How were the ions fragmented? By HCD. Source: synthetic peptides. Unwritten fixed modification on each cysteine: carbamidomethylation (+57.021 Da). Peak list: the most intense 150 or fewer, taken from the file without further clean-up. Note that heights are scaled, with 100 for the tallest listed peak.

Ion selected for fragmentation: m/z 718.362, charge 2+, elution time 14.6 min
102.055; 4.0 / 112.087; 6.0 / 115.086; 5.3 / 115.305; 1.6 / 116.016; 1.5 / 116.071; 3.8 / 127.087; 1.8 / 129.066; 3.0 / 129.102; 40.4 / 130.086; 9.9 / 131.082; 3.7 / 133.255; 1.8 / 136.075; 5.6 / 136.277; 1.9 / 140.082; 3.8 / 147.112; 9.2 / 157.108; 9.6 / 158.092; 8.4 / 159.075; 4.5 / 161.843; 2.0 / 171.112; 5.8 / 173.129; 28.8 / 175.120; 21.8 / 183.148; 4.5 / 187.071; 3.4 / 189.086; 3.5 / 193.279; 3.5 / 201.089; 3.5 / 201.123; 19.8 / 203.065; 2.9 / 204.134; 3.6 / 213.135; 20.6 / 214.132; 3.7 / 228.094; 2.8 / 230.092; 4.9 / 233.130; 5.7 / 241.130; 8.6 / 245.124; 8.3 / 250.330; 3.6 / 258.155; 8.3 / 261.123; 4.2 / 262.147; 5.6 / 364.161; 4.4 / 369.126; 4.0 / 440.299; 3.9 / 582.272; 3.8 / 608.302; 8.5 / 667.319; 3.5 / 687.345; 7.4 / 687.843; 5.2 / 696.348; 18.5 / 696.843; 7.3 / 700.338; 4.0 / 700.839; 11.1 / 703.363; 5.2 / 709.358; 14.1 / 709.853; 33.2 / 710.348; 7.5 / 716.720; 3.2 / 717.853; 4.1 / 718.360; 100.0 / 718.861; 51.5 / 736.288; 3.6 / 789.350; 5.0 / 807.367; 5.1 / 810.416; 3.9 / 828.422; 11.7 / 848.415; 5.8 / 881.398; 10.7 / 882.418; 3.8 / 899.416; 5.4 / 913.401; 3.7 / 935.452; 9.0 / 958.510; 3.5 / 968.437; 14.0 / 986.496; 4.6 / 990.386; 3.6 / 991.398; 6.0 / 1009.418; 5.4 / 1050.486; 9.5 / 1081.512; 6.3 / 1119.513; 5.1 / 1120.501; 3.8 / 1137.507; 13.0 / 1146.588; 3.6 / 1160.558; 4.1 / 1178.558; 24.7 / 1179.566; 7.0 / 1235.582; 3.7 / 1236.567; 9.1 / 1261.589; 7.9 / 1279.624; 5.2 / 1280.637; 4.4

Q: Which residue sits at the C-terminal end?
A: Arginine, symbol R.

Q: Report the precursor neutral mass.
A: 1434.709 Da. Working: subtract the proton mass 1.00728 from the m/z, then multiply by 2.

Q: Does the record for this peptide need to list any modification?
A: None to report.

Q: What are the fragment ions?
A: 175.120 y1 +R | 262.147 y2 +S | 608.302 y6 | 881.398 y9 +SGE | 968.437 y10 +S | 1081.512 y11 +L | 1178.558 y12 +P | 1279.624 y13 +T | 258.155 b2 +RT | 828.422 b8 | 986.496 b10 +AS | 1261.589 b13 +STS | 157.108 y1-H2O | 158.092 y1-NH3 | 245.124 y2-NH3 | 1160.558 y12-H2O | 241.130 b2-NH3 | 810.416 b8-H2O | 882.418 b9-NH3 | 709.358 p-H2O²⁺ | 709.853 p-NH3²⁺ | 718.360 p²⁺ | 102.055 immonium E | 112.087 immonium R-NH3 | 710.348 p-NH3²⁺ M+1 | 718.861 p²⁺ M+1 | 1179.566 y12 M+1 | 1280.637 y13 M+1

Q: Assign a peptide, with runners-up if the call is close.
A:
1. RTPLSSGEASSTSR (very strong, 99%)

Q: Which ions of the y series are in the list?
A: y1, y2, y6, y9, y10, y11, y12 and y13.